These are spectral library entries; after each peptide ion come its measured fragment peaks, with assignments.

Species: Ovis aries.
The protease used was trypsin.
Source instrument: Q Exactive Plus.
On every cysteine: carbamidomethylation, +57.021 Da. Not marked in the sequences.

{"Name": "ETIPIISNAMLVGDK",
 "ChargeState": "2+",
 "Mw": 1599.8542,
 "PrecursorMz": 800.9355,
 "peak_list": [[112.040, 17], [116.016, 25], [120.081, 57], [129.066, 27], [129.102, 36, "y1-H2O"], [130.065, 12], [130.086, 18, "y1-NH3"], [133.043, 13], [136.076, 32], [147.113, 35, "y1"], [159.092, 25], [173.128, 20], [175.054, 23], [175.119, 16], [182.129, 11], [183.113, 22], [183.149, 84], [185.092, 12], [187.144, 30], [195.076, 20], [200.139, 30], [201.123, 22], [203.048, 100], [211.144, 60], [212.103, 16], [213.087, 55, "b2-H2O"], [215.139, 15], [228.134, 19], [231.096, 19, "b2"], [240.098, 60], [260.197, 15], [277.118, 15], [303.111, 28], [319.161, 19, "y3"], [324.228, 13, "int IPI"], [326.172, 15, "b3-H2O"], [331.107, 81], [331.234, 14], [339.168, 14], [357.176, 16], [374.146, 14], [402.271, 20], [418.229, 18, "y4"], [430.173, 40], [459.253, 11], [517.243, 16], [531.313, 14, "y5"], [559.219, 22], [562.300, 23], [586.329, 10], [633.342, 25], [662.355, 13, "y6"], [733.396, 13, "y7"], [764.378, 27], [794.347, 11], [847.439, 16, "y8"], [893.423, 24], [934.465, 48, "y9"], [1040.487, 29], [1047.548, 67, "y10"], [1160.629, 13, "y11"], [1169.534, 30], [1257.687, 45, "y12"], [1268.602, 12]]}
Confidence in the match: confident, 99%

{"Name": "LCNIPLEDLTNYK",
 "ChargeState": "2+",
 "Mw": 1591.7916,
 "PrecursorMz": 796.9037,
 "peak_list": [[110.072, 91], [120.081, 91], [129.102, 38, "y1-H2O"], [130.086, 13, "y1-NH3"], [131.118, 31], [133.043, 12, "immonium C(cam)"], [136.076, 42, "immonium Y"], [147.112, 18, "y1"], [158.092, 14], [159.091, 15], [173.128, 11], [175.119, 68], [183.149, 25], [200.139, 12], [201.123, 20], [211.144, 20], [215.139, 13], [216.097, 19], [221.128, 12], [233.164, 13], [235.083, 12], [244.093, 24], [246.127, 12, "a2"], [249.098, 19], [249.123, 12], [252.109, 19], [257.095, 16], [261.160, 31], [274.121, 98, "b2"], [275.080, 20], [294.181, 17], [297.155, 23], [305.160, 15], [310.176, 13, "y2"], [322.186, 14], [340.188, 17, "int PLE"], [357.140, 15], [388.163, 63, "b3"], [401.213, 12], [406.209, 24, "y3-H2O"], [446.272, 11], [455.213, 21, "int PLED"], [519.298, 13], [525.266, 30, "y4"], [540.307, 11], [541.307, 18], [547.318, 31], [638.345, 19, "y5"], [646.386, 18], [651.338, 13, "y11-H2O++"], [717.426, 34], [737.430, 24], [752.449, 17], [779.452, 19], [846.469, 16], [924.458, 12], [933.494, 28], [1007.560, 17], [1048.525, 37], [1075.536, 19, "y9-NH3"], [1092.554, 100, "y9"], [1094.550, 22], [1203.693, 18], [1205.676, 15]]}
Confidence in the match: confident, 99%

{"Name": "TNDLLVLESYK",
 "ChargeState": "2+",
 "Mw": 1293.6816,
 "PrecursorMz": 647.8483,
 "peak_list": [[91.055, 8], [101.071, 13], [102.055, 17, "immonium E"], [104.053, 11], [110.071, 55], [115.087, 9], [120.081, 100], [129.066, 17], [129.102, 52, "y1-H2O"], [130.065, 10], [130.086, 26, "y1-NH3"], [133.043, 10], [136.076, 46, "immonium Y"], [143.082, 11], [143.118, 9], [147.113, 33, "y1"], [155.081, 10], [159.091, 26], [171.076, 9], [175.119, 32], [183.149, 8], [184.073, 42], [185.165, 16], [187.107, 8], [187.144, 18], [199.071, 8, "b2-NH3"], [199.181, 12], [201.123, 20], [213.159, 11], [215.139, 15], [216.098, 17, "b2"], [217.133, 16], [226.118, 8], [227.175, 14], [228.135, 8], [229.117, 16], [232.111, 11], [242.150, 10], [243.134, 11], [244.165, 20], [258.108, 30], [272.171, 85], [310.176, 13, "y2"], [314.098, 9, "b3-NH3"], [331.124, 43, "b3"], [342.202, 12, "int DLL"], [343.201, 9], [371.192, 10], [373.206, 12], [397.207, 25, "y3"], [399.187, 12], [526.245, 16, "y4"], [575.822, 9], [597.333, 8], [639.336, 23, "y5"], [711.373, 11], [738.404, 28, "y6"], [763.304, 20], [786.443, 17], [794.392, 10], [810.439, 12], [851.494, 22, "y7"], [852.485, 14], [1053.589, 23]]}
Confidence in the match: confident, 99%